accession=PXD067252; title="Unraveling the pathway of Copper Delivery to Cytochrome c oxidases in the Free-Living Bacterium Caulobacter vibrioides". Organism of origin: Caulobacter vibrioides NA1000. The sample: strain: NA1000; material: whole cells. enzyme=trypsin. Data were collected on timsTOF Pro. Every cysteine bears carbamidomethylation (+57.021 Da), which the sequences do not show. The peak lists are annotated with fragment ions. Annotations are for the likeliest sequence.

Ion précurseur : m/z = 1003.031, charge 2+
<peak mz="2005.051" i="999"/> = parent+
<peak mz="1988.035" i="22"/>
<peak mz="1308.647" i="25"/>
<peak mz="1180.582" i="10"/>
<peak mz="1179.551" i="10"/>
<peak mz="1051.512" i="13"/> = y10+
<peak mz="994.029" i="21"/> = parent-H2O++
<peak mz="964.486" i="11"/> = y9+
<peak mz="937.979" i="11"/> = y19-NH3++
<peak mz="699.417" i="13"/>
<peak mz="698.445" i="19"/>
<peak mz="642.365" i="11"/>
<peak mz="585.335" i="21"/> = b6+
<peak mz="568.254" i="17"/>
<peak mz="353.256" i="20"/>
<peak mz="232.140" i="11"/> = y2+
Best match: LPGIGFIGAQSGQIVYGDGR
Conf.: toss-up
Measured neutral mass: 2004.047 Da